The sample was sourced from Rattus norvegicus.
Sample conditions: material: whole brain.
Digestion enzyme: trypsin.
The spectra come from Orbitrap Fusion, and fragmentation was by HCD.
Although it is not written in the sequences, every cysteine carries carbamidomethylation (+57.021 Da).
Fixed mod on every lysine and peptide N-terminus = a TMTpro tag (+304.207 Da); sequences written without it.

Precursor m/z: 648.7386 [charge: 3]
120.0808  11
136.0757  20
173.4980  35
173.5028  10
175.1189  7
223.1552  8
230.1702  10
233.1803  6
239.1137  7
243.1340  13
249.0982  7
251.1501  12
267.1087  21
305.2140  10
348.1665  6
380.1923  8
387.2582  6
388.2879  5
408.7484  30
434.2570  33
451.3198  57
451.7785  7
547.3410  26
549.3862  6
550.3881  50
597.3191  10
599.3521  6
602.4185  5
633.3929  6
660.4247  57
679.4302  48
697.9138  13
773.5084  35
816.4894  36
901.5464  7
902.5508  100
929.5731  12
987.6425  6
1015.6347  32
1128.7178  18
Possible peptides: {"ELLLEILHEVK": 0.99}
Theoretical neutral mass: 1943.1952 Da
Error: -0.7 ppm
Explained intensity: 80%
Cleavages seen: 10 of 10
Protein's organism: Rattus norvegicus
Neutral mass: 1943.194 Da
Residues whose order the peaks leave open: none
Peak labels: y1 = 451.3198, y2 = 550.3881, y3 = 679.4302, y4 = 816.4894, y4^2 = 408.7484, y5 = 929.5731, b1 = 434.2570, b2 = 547.3410, b3 = 660.4247, b4 = 773.5084, b5 = 902.5508, b6 = 1015.6347, b7 = 1128.7178, b8^2 = 633.3929, b9^2 = 697.9138, a6 = 987.6425, LH-CO internal = 223.1552, HE-CO internal = 239.1137, LE internal = 243.1340, HE-H2O internal = 249.0982, LH internal = 251.1501, HE internal = 267.1087, LHE internal = 380.1923, intact tag = 305.2140